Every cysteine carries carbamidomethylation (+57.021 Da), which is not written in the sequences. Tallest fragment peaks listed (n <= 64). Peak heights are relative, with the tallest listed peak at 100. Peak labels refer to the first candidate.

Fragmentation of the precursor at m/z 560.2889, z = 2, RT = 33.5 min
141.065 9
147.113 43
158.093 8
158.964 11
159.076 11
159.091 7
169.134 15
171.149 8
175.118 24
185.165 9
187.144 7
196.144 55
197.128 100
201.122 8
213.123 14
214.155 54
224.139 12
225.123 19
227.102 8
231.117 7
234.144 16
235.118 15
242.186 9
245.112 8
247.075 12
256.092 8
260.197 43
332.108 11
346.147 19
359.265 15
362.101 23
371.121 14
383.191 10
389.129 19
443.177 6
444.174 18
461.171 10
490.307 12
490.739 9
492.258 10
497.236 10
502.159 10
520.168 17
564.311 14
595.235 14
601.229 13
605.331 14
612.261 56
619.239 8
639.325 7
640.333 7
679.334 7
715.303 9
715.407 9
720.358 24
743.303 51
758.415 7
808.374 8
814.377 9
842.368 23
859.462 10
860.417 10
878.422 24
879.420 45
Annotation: 147.113: y(1), 260.197: y(2), 359.265: y(3), 490.307: y(4), 605.331: y(5), 720.358: y(6), 878.422: y(8), 242.186: y(2)-H2O, 860.417: y(8)-H2O, 224.139: b(2)-H2O, 225.123: b(2)-NH3, 383.191: b(4)-NH3, 497.236: b(5)-H2O, 612.261: b(6)-H2O, 743.303: b(7)-H2O, 842.368: b(8)-H2O, 214.155: a(2), 332.108: int TDD, 362.101: int DDM, 389.129: int GTDD, 461.171: int DDMV
Peptide: QIGTDDMVIK (confidence 0.99)
PTMs: none; Monoisotopic mass: 1118.5642 Da; Mass error: -0.8 ppm; Matched intensity: 44%; Bond coverage: 7 of 9; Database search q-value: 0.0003; Taxon: Madurella mycetomatis; Order not fixed by the main ion series: Q1-I2, G3-T4

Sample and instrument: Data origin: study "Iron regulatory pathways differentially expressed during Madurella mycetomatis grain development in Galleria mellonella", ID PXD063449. This one is from Madurella mycetomatis. The sample: strain: MM55; material: mycelia; treatment: iron limitation; time: 7 days; medium: iron-deplete yeast nitrogen base with glucose and glutamine, pH 6.5; extract: SDS lysate, FASP tryptic digest. The digest was prepared with trypsin. The instrument in this experiment was Q Exactive; ions were fragmented by HCD.